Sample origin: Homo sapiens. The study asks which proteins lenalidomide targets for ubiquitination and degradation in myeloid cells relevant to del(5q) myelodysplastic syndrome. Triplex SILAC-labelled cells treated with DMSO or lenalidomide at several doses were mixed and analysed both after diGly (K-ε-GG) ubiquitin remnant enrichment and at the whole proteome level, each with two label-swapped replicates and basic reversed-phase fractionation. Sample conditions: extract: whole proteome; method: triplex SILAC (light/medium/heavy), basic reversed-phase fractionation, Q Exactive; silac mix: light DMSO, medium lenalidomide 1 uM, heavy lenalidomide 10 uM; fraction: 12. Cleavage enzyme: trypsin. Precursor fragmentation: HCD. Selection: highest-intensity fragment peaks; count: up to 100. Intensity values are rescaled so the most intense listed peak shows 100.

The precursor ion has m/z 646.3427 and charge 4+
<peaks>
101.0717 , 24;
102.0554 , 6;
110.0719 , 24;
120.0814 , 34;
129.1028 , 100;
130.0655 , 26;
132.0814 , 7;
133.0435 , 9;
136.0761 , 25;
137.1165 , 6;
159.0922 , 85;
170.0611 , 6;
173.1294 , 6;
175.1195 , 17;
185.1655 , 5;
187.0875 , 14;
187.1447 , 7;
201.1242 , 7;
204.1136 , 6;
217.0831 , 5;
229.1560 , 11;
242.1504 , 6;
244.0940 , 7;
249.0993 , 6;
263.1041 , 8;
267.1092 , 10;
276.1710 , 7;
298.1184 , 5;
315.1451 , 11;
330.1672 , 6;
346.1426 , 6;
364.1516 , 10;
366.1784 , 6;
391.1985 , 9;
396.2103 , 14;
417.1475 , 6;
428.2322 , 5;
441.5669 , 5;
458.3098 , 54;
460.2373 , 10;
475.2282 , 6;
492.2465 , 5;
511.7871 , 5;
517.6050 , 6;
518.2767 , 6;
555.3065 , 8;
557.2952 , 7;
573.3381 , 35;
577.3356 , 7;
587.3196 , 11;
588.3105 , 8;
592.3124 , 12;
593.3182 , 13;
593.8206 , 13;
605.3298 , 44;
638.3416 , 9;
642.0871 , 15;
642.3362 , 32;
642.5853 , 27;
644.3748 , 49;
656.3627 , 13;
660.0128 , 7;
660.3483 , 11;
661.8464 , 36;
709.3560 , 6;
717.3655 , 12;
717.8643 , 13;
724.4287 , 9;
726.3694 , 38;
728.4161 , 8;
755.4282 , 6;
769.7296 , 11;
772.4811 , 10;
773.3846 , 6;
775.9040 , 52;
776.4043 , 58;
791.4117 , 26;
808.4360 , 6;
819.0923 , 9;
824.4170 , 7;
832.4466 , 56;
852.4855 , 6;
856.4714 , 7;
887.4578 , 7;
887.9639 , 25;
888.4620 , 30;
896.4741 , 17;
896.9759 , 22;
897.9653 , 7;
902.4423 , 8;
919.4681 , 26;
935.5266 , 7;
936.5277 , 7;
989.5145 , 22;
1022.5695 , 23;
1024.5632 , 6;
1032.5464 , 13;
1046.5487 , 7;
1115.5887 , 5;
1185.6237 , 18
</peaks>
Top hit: KFDTLWQLVEHYSYKADGLLR
Match probability: 99%
Modified residues: none
Monoisotopic mass: 2581.3329 Da
Explained intensity: 76%
Cleavages seen: 16 of 20
Protein: Tyrosine-protein kinase SYK (SYK, P43405)
Position in protein: 233-253
Measured neutral mass: 2581.342 Da
Annotation: 101.07 -> immonium Q, 102.06 -> immonium E, 110.07 -> immonium H, 120.08 -> immonium F, 136.08 -> immonium Y, 159.09 -> immonium W, 175.12 -> y(1), 217.08 -> int. DT, 242.15 -> int. QL, 244.09 -> int. ADG, 249.10 -> int. EH-H2O, 263.10 -> int. FD, 267.11 -> int. EH, 276.17 -> b(2), 315.15 -> int. WQ, 330.17 -> int. DTL, 346.14 -> int. FDT-H2O, 364.15 -> int. FDT, 366.18 -> int. VEH, 391.20 -> b(3), 396.21 -> b(6)++, 428.23 -> int. LWQ, 441.57 -> y(11)+++, 458.31 -> y(4), 460.24 -> b(7)++, 492.25 -> b(4), 511.79 -> y(9)++, 517.61 -> y(13)+++, 573.34 -> y(5), 577.34 -> a(5), 587.32 -> b(5)-H2O, 588.31 -> b(5)-NH3, 593.32 -> y(10)++, 593.82 -> y(10)++ isotope, 605.33 -> b(5), 642.09 -> parent-NH3++++, 642.34 -> parent-NH3++++ isotope, 642.59 -> parent-NH3++++ 2nd isotope, 644.37 -> y(6), 660.01 -> y(16)+++, 660.35 -> y(16)+++ isotope, 661.85 -> y(11)++, 717.37 -> y(12)-H2O++, 717.86 -> y(12)-H2O++ isotope, 726.37 -> y(12)++, 769.73 -> y(19)+++, 775.90 -> y(13)++, 776.40 -> y(13)++ isotope, 791.41 -> b(6), 824.42 -> b(13)++, 832.45 -> y(14)++, 887.96 -> y(15)-NH3++, 888.46 -> y(15)-NH3++ isotope, 896.47 -> y(15)++, 896.98 -> y(15)++ isotope, 902.44 -> b(7)-NH3, 919.47 -> b(7), 935.53 -> y(8), 936.53 -> y(8) isotope, 989.51 -> y(16)++, 1022.57 -> y(9), 1032.55 -> b(8), 1185.62 -> y(10)